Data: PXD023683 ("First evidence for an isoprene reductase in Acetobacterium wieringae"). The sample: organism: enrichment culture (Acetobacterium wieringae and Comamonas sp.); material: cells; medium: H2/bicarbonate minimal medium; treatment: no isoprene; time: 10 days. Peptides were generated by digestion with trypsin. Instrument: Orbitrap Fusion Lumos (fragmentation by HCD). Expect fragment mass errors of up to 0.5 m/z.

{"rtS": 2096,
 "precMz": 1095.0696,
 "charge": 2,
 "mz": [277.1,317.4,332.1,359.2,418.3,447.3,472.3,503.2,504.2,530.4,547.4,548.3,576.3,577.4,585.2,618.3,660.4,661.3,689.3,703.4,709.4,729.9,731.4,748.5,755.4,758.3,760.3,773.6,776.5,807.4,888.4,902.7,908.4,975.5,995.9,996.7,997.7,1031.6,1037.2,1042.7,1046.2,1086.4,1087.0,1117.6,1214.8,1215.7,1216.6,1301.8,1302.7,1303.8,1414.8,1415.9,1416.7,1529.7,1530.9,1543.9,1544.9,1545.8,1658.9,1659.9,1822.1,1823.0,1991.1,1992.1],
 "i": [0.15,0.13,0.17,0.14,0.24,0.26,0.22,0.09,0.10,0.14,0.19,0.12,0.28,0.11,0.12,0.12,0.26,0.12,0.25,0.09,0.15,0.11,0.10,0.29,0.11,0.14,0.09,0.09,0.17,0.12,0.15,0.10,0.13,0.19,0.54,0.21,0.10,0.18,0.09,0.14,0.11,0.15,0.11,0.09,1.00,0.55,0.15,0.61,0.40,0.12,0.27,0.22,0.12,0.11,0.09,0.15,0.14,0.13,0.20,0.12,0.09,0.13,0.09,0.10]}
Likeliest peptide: KAPAYDELSPSQELLETGIK, near certain, 99%
Calculated mass: 2188.1263 Da | Precursor error: -0.8 ppm | Explained intensity: 56% | Stretches of unproven order: K1-A2, P3-A4, S11-E13, G18-K20
Fragment annotation: 1214.8 y11, 1301.8 y12, 1215.7 y11 iso1, 995.9 y18++, 1302.7 y12 iso1, 1414.8 y13, 660.4 y6, 418.3 y4, 1415.9 y13 iso1, 1658.9 y15, 547.4 y5, 975.5 b9, 1086.4 precursor-H2O++, 888.4 b8, 1543.9 y14, 758.3 b7-NH3, 530.4 y5-NH3, 1544.9 y14 iso1, 317.4 y3, 661.3 y6 iso1, 1659.9 y15 iso1, 1416.7 b13, 755.4 y7-H2O, 1529.7 b14, 902.7 y8 or y16-H2O++, 773.6 y7, 1117.6 y10, 1822.1 y16